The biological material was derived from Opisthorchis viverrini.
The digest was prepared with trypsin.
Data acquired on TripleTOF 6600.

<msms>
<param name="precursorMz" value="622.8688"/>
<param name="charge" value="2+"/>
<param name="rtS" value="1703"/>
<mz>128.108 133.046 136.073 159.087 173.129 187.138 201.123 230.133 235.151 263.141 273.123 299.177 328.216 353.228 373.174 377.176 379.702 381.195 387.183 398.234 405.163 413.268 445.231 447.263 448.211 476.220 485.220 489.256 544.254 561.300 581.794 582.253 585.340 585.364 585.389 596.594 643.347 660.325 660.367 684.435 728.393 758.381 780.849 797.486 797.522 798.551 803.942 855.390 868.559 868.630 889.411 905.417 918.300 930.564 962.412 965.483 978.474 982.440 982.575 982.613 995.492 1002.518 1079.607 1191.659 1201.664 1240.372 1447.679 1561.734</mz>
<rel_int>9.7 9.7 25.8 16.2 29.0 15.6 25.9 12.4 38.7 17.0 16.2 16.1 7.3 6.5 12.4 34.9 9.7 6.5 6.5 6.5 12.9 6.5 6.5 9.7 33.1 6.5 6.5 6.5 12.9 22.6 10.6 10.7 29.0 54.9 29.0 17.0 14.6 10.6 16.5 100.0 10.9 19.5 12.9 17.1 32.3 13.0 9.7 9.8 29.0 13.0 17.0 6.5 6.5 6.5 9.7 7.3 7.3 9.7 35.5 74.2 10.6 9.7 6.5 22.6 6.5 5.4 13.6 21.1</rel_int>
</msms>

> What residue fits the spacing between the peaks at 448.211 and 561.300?
The observed gap, 113.089, agrees with the residue mass of leucine or isoleucine (L/I), 113.084.

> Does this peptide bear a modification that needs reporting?
No, none.

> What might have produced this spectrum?
1. YVNALVPIVTR (prob. 99%)

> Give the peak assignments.
136.073 [Y immonium] | 263.141 [b2] | 377.176 [b3] | 448.211 [b4] | 561.300 [b5] | 585.364 [y5] | 643.347 [b6-NH3] | 660.367 [b6] | 684.435 [y6] | 797.522 [y7] | 868.559 [y8] | 982.613 [y9]

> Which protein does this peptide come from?
Uncharacterized protein (X801_07616, A0A1S8WPX3), residues 154 to 164; it is shared, with other genes numbering 1.

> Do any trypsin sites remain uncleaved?
There are none.

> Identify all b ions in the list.
b2, b3, b4, b5 and b6.

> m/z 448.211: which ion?
The signal at m/z 448.211 is annotated b4: the first 4 residues (YVNA), charge 1+.